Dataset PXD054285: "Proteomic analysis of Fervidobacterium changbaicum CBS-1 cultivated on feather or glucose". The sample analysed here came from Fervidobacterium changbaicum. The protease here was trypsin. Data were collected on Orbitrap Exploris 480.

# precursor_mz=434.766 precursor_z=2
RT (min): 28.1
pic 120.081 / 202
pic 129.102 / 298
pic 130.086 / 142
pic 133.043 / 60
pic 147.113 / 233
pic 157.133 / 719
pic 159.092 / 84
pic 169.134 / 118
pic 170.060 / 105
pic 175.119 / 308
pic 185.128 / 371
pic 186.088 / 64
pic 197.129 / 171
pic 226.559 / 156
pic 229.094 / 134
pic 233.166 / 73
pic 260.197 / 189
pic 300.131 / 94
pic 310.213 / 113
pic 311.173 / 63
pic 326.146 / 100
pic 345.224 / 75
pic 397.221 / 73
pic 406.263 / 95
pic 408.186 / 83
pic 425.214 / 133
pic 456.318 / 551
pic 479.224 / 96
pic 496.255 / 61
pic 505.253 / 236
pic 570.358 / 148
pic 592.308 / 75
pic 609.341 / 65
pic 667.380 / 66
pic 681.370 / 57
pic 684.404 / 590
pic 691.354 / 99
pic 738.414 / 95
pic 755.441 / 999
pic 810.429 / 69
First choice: IANNPVLK
Est. probability: 0.99
Could also be: n/a
Chemical formula: C39H69N11O11
Cleavages seen: 6 of 7
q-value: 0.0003
Precursor neutral mass: 867.517 Da
Order not fixed by the main ion series: P5-V6
Peaks accounted for: 129.102 is y1-H2O; 130.086 is y1-NH3; 147.113 is y1; 157.133 is a2; 169.134 is int PV-CO; 185.128 is b2; 186.088 is int AN; 197.129 is int PV; 229.094 is int NN; 260.197 is y2; 300.131 is int ANN; 310.213 is int PVL; 311.173 is int NPV; 326.146 is int NNP; 425.214 is int NNPV; 456.318 is y4; 570.358 is y5; 592.308 is b6-NH3; 609.341 is b6; 667.380 is y6-NH3; 684.404 is y6; 738.414 is y7-NH3; 755.441 is y7